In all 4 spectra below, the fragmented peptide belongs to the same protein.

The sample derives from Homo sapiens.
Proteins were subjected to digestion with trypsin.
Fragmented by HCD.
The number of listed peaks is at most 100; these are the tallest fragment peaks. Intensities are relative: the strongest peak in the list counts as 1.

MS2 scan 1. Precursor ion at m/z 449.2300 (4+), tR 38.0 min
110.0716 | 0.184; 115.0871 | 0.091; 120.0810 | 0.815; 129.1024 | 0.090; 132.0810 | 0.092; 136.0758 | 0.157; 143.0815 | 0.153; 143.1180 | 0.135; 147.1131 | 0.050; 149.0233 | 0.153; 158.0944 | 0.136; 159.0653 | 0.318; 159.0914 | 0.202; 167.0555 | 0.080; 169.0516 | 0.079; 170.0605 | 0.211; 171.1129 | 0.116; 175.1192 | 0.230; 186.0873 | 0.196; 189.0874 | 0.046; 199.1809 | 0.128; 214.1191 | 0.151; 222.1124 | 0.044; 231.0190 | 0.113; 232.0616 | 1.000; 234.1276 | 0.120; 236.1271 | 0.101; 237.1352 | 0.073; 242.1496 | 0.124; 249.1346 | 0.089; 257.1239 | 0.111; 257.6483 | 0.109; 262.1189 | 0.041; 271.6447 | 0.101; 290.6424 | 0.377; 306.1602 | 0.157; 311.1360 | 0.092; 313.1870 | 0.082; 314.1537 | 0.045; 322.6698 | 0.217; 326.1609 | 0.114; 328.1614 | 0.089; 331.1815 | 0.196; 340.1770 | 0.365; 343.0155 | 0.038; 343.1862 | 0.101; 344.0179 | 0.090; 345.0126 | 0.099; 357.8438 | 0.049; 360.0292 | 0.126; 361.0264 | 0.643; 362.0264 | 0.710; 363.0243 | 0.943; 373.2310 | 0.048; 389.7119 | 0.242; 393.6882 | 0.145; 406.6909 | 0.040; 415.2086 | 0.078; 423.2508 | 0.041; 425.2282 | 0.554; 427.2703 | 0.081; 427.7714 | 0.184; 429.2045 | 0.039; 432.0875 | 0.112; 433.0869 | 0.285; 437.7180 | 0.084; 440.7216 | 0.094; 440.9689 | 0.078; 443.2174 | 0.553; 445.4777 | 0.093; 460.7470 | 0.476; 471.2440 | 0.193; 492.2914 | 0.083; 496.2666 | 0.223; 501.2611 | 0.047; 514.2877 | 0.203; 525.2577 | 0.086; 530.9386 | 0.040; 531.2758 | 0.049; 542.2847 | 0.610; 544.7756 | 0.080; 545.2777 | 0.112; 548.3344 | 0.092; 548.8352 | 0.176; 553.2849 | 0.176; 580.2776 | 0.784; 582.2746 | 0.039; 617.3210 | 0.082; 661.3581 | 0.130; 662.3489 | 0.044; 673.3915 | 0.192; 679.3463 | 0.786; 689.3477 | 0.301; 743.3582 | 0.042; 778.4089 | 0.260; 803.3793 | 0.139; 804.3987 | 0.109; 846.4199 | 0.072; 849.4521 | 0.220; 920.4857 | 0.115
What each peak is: 120.0810: immonium F | 679.3463: y5 | 580.2776: y4 | 542.2847: b4 | 425.2282: y7++ | 443.2174: y3 | 460.7470: y8++ | 290.6424: y4++ | 340.1770: y5++ | 689.3477: b5 | 778.4089: y6 | 389.7119: y6++ | 175.1192: y1 | 496.2666: y9++ | 849.4521: y7 | 514.2877: a4 | 159.0914: immonium W | 186.0873: internal NA | 331.1815: y9+++ | 471.2440: b3 | 110.0716: immonium H | 553.2849: y10++ | 306.1602: y2 | 143.0815: internal AA | 214.1191: internal AAA | 393.6882: b6-NH3++ | 158.0944: y1-NH3 | 143.1180: internal AV-CO | 661.3581: a5 | 242.1496: internal AAV | 171.1129: internal AV | 920.4857: y8 | 326.1609: b2-NH3 | 257.1239: internal NAA | 343.1862: b2 | 271.6447: b4++ | 236.1271: b3++ | 115.0871: internal AA-CO | 328.1614: internal NAAA | 525.2577: b4-NH3 | 437.7180: b7++ | 313.1870: internal AAAV | 544.7756: y10-NH3++ | 237.1352: internal VH | 662.3489: y12++ | 222.1124: y3++ | 262.1189: internal FN | 429.2045: b7-NH3++
Suggested sequence: WRQAFNAAAVVHHMR (prob. 90%)

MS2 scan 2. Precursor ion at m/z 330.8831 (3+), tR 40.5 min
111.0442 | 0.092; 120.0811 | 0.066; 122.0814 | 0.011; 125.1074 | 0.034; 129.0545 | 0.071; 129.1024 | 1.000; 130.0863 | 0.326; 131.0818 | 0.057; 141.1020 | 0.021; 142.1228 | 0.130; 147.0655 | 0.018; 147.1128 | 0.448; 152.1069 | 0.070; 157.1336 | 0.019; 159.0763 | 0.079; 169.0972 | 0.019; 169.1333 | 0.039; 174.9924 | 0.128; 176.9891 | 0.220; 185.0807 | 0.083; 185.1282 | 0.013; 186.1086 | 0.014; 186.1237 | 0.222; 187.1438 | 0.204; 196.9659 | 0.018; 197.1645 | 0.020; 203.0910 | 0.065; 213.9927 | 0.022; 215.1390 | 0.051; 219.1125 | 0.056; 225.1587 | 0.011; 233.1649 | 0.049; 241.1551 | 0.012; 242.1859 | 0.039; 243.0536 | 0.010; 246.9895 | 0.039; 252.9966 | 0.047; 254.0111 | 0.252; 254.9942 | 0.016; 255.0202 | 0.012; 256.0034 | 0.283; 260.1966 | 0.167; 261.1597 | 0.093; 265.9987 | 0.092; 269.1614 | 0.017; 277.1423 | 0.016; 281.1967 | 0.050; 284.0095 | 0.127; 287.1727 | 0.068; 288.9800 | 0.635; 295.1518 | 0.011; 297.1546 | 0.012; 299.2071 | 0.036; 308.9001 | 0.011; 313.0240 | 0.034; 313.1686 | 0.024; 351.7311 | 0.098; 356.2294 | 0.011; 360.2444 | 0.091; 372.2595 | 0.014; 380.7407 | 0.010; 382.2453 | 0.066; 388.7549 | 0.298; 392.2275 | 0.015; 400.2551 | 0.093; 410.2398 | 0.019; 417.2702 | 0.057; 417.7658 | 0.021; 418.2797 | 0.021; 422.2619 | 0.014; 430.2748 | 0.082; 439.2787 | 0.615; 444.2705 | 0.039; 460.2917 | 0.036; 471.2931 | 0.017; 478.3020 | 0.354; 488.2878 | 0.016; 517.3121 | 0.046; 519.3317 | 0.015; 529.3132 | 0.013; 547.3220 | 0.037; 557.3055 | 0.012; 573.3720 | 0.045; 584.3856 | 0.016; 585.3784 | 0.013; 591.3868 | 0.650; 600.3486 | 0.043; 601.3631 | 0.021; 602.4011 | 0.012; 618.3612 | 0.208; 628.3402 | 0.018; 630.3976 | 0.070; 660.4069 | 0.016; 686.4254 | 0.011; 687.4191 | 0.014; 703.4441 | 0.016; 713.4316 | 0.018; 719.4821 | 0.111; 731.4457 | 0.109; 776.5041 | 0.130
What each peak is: 129.1024: y1-H2O | 591.3868: y5 | 439.2787: y8++ | 147.1128: y1 | 478.3020: y4 | 130.0863: y1-NH3 | 388.7549: y7++ | 186.1237: internal GK | 187.1438: a2 | 260.1966: y2 | 776.5041: y7 | 719.4821: y6 | 731.4457: b7 | 351.7311: y6-NH3++ | 400.2551: b4 | 261.1597: internal LF | 360.2444: y6++ | 430.2748: y8-H2O++ | 159.0763: internal TG | 287.1727: internal TGK | 120.0811: immonium F | 382.2453: b4-H2O | 131.0818: internal TG-CO | 219.1125: internal FA | 215.1390: b2 | 233.1649: internal LF-CO | 242.1859: y2-H2O | 299.2071: internal GKL | 460.2917: y4-H2O | 157.1336: internal AL-CO | 713.4316: b7-H2O | 269.1614: internal TGK-H2O | 660.4069: b6 | 372.2595: a4 | 185.1282: internal AL
Suggested sequence: LTGKLFALK (prob. 99%)

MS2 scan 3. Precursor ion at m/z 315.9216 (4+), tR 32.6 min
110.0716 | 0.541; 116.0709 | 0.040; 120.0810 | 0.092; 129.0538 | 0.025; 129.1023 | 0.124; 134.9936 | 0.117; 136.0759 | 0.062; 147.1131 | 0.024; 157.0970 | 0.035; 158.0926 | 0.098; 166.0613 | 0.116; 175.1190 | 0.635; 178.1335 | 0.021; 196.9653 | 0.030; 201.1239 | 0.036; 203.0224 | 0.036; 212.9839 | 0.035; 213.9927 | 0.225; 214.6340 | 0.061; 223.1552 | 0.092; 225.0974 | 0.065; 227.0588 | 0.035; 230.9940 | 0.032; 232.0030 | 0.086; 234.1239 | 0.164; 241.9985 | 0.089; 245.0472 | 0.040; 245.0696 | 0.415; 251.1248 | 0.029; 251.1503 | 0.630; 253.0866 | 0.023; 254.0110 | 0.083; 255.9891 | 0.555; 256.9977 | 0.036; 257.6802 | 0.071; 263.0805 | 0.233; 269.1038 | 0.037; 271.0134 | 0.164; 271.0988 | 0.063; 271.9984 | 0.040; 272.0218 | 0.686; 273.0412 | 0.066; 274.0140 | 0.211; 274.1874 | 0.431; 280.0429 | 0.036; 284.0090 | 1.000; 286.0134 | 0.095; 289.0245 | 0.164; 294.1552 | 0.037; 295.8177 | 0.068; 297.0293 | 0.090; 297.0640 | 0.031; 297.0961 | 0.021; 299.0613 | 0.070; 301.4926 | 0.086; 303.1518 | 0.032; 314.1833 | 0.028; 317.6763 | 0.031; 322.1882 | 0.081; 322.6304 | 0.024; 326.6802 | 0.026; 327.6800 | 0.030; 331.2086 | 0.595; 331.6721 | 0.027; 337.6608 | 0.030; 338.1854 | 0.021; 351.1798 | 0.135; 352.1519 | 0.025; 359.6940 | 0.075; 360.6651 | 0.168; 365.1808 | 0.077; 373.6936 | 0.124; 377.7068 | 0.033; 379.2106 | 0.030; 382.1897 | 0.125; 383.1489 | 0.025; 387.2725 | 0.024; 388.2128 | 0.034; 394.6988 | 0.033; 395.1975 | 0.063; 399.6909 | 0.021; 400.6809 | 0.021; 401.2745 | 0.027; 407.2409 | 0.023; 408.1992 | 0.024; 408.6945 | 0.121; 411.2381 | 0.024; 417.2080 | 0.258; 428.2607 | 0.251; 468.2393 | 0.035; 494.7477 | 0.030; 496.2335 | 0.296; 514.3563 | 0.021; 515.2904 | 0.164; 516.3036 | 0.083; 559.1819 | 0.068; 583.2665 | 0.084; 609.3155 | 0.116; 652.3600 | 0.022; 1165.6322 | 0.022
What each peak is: 175.1190: y1 | 251.1503: b2 | 331.2086: y3 | 110.0716: immonium H | 274.1874: y2 | 496.2335: b4 | 417.2080: b7++ | 428.2607: y4 | 515.2904: y5 | 382.1897: b3 | 373.6936: b6++ | 408.6945: b7-NH3++ | 609.3155: b5 | 158.0926: y1-NH3 | 223.1552: a2 | 365.1808: b6-NH3++ | 214.6340: y4++ | 468.2393: a4 | 317.6763: y6-H2O++ | 314.1833: y3-NH3 | 326.6802: y6++ | 383.1489: internal HMN | 408.1992: b7-H2O++ | 411.2381: y4-NH3
Suggested sequence: LHMNLHSPGVR (prob. 99%)

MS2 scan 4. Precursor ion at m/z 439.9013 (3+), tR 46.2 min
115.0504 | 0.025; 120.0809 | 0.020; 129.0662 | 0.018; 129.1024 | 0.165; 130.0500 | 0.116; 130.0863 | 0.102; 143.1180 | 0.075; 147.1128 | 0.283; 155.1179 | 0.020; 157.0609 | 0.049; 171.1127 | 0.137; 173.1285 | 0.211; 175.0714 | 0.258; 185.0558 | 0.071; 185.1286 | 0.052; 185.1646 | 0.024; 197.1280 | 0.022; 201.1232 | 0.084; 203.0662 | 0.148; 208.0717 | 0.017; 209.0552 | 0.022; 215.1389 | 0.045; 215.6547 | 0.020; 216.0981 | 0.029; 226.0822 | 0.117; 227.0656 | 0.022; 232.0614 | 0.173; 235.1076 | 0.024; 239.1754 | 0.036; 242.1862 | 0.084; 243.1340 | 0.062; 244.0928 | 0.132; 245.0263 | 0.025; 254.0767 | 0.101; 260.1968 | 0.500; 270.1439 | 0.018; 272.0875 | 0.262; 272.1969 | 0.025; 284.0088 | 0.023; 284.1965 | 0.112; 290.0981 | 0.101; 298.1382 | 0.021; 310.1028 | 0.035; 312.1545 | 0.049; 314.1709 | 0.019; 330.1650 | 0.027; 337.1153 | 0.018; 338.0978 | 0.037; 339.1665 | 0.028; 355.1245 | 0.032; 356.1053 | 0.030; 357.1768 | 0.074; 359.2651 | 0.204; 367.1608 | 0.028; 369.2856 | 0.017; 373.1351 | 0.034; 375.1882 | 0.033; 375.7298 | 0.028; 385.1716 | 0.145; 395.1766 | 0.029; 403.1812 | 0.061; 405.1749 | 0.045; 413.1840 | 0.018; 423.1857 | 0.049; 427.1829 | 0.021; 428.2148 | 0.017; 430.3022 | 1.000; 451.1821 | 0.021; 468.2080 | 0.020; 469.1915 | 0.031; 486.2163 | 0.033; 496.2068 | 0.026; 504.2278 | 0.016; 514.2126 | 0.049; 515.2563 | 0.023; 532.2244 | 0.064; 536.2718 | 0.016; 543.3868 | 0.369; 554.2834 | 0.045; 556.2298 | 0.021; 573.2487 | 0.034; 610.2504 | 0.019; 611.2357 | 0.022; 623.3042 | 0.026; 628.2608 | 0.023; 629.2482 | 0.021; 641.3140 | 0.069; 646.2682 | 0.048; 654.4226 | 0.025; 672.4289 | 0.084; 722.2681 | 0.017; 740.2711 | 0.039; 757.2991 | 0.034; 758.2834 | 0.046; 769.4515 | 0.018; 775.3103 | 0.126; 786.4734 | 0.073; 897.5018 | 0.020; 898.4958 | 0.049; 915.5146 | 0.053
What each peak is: 430.3022: y4 | 260.1968: y2 | 543.3868: y5 | 147.1128: y1 | 272.0875: b3-H2O | 175.0714: a2 | 173.1285: internal SL-CO | 359.2651: y3 | 129.1024: y1-H2O | 203.0662: b2 | 385.1716: b4-H2O | 171.1127: internal AV | 244.0928: internal EN | 775.3103: b7 | 226.0822: internal EN-H2O | 284.1965: internal IAV | 130.0863: y1-NH3 | 290.0981: b3 | 242.1862: y2-H2O | 201.1232: internal SL | 672.4289: y6 | 143.1180: internal AV-CO | 357.1768: internal LEN | 786.4734: y7 | 185.0558: b2-H2O | 532.2244: b5 | 243.1340: internal LE | 403.1812: b4 | 915.5146: y8 | 185.1286: internal IA | 312.1545: internal SLE-H2O | 898.4958: y8-NH3 | 514.2126: b5-H2O | 646.2682: b6 | 758.2834: b7-NH3 | 215.1389: internal LE-CO | 373.1351: internal ENE | 757.2991: b7-H2O | 375.1882: a4 | 486.2163: internal LENE | 355.1245: internal ENE-H2O | 216.0981: internal EN-CO | 339.1665: internal LEN-H2O | 330.1650: internal SLE | 272.1969: y5++ | 654.4226: y6-H2O | 628.2608: b6-H2O | 897.5018: y8-H2O | 215.6547: y4++ | 314.1709: internal EIA | 769.4515: y7-NH3 | 428.2148: internal NEIA | 504.2278: a5
Suggested sequence: DSSLENEIAVLK (prob. 99%)

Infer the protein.
Calcium/calmodulin-dependent protein kinase type 1G (CAMK1G, Q96NX5).

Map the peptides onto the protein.
LTGKLFALK (44-52), DSSLENEIAVLK (62-73), WRQAFNAAAVVHHMR (304-318), LHMNLHSPGVR (320-330).

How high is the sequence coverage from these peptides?
The peptides cover 47 of the 476 residues, i.e. 10%.